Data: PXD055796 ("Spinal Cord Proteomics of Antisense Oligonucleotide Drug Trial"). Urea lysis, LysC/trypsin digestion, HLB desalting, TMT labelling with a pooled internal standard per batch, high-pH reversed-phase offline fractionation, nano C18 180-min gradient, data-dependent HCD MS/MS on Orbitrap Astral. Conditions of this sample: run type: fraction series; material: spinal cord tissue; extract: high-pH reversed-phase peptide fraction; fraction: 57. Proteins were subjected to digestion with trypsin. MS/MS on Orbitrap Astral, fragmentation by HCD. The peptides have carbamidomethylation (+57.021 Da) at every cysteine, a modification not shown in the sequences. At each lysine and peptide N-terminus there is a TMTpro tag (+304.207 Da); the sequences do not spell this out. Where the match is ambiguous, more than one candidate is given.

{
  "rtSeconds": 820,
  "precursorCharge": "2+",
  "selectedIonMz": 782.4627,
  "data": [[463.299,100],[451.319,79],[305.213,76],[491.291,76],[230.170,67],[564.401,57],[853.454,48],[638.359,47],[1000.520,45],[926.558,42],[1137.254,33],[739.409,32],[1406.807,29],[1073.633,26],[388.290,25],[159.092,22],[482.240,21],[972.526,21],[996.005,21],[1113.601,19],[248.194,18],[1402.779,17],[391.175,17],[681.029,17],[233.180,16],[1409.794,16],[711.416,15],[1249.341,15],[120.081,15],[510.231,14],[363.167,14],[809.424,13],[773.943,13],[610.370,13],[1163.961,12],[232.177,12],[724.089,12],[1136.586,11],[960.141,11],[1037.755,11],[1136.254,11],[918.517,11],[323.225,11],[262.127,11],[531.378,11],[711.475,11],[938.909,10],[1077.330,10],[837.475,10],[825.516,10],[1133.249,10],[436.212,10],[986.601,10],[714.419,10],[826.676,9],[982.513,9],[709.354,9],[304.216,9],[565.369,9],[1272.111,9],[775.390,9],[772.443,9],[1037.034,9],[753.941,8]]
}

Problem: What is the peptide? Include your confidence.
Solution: WFTNFLK 99%

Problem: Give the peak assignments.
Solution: 120.081 -> F immonium, 159.092 -> W immonium, 305.213 -> cleaved tag, 363.167 -> internal-FTN, 451.319 -> y1, 463.299 -> a1, 491.291 -> b1, 510.231 -> internal-FTNF, 564.401 -> y2, 610.370 -> a2, 638.359 -> b2, 711.416 -> a3, 711.475 -> y3, 739.409 -> b3, 773.943 -> precursor-NH3^2, 825.516 -> y4, 853.454 -> b4, 926.558 -> y5, 972.526 -> a5, 982.513 -> b5-H2O, 1000.520 -> b5, 1073.633 -> y6, 1113.601 -> b6

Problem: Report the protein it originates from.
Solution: Mitochondrial amidoxime reducing component 2 (MTARC2, Q969Z3), residues 167 to 173.